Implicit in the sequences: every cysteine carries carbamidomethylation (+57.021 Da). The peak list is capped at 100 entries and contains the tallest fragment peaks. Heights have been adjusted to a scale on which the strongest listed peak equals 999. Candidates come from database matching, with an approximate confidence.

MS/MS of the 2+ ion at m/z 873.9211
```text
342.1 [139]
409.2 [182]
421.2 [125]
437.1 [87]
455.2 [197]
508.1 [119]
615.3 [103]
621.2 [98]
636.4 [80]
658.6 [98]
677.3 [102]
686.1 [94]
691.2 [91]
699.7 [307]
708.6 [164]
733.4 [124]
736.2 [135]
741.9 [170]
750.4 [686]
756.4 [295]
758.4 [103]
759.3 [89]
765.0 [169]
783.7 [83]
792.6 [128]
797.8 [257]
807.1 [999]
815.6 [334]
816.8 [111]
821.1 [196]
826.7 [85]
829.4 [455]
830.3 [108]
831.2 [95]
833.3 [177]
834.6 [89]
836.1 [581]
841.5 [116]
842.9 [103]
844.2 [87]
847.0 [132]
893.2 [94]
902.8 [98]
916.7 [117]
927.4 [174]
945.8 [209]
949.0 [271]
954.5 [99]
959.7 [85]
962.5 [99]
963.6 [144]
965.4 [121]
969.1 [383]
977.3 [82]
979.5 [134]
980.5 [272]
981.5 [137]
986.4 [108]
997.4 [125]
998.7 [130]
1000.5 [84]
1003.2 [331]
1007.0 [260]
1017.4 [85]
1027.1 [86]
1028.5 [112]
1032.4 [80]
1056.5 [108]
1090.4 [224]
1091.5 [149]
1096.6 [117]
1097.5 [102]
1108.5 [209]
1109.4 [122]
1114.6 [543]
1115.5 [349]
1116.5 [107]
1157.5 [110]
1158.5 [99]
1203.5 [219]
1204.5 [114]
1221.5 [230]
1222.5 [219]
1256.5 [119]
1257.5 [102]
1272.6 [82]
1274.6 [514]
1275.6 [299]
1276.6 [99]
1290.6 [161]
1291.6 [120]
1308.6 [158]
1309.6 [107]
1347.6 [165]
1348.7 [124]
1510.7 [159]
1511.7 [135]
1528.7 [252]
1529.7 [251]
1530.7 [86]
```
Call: EETICPHIQLSGYTV (0.99)
Modifications: only the fixed ones | Calculated mass: 1745.8294 Da | Precursor error: -1.0 ppm | Share of listed intensity explained: 36% | Bonds covered: 9 of 14 | From protein: Alcohol dehydrogenase (adh1, P00332) | Position in protein: 110-124 | Taxon: Schizosaccharomyces pombe | Peptide ends: one end was not made by the enzyme | Residues whose order the peaks leave open: E1-I4, H7-I8, G12-Y13
Fragment matches: b3-H2O = 342.1, y4-H2O = 421.2, b4-H2O = 455.2, b5-H2O = 615.3, y7-NH3 = 750.4, b14++ = 815.6, b8-H2O = 962.5, b8 = 980.5, b8 isotope = 981.5, y9-NH3 = 1000.5, y9 = 1017.4, y10-H2O = 1096.6, y10-H2O isotope = 1097.5, b9 = 1108.5, b9 isotope = 1109.4, y10 = 1114.6, y10 isotope = 1115.5, b10 = 1221.5, b10 isotope = 1222.5, y11 = 1274.6, y11 isotope = 1275.6, b11-H2O = 1290.6, b11 = 1308.6, b11 isotope = 1309.6, b12-H2O = 1347.6, b12-H2O isotope = 1348.7, b13-H2O = 1510.7, b13 = 1528.7, b13 isotope = 1529.7

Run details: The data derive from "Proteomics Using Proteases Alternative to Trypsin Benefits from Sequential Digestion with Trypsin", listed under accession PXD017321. The sample was sourced from Schizosaccharomyces pombe OY26. Experimental condition: strain: oy26; material: whole cell lysate; extract: in-gel digest with AspN. For digestion, Asp-N was used. These are CID spectra acquired on LTQ Orbitrap Elite. Expect fragment mass errors of up to 0.5 m/z.